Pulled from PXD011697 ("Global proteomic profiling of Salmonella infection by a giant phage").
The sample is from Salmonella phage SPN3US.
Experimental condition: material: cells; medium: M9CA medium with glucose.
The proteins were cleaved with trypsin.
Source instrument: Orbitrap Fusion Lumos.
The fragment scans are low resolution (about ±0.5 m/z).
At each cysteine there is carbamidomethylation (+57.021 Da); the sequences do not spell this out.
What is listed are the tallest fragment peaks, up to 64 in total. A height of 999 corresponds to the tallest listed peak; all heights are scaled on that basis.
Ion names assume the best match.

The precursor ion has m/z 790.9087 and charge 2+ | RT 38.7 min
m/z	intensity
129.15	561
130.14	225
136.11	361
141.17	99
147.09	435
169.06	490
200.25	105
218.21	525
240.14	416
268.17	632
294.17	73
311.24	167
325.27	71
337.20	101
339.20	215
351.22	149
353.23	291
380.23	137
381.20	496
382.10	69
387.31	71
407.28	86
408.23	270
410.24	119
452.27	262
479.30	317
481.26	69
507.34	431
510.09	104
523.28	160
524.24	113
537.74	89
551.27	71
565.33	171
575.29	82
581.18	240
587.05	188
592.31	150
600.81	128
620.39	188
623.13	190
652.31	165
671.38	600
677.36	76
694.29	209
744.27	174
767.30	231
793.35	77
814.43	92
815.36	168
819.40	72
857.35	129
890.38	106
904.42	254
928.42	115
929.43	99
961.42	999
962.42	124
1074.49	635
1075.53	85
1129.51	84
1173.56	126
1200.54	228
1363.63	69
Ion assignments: 129.15 -> y1-H2O, 136.11 -> imm(Y), 147.09 -> y1, 218.21 -> y2, 240.14 -> b2, 337.20 -> b3, 339.20 -> b7²⁺, 380.23 -> a4, 381.20 -> y3, 382.10 -> y3 isotope, 408.23 -> b4, 452.27 -> y4, 479.30 -> a5, 481.26 -> y9²⁺, 507.34 -> b5, 523.28 -> y5, 537.74 -> y10²⁺, 565.33 -> b11²⁺, 600.81 -> b12²⁺, 620.39 -> b6, 652.31 -> y6, 671.38 -> y13²⁺, 677.36 -> b7, 767.30 -> y7, 814.43 -> b8, 904.42 -> y8, 961.42 -> y9, 962.42 -> y9 isotope, 1074.49 -> y10, 1075.53 -> y10 isotope, 1129.51 -> b11, 1173.56 -> y11, 1200.54 -> b12, 1363.63 -> b13
Match: [Glu->pyro-Glu]-EKPAVLGHDEAAYAK
Posterior probability: 70%
Also possible: none close
Observed mass: 1579.803 Da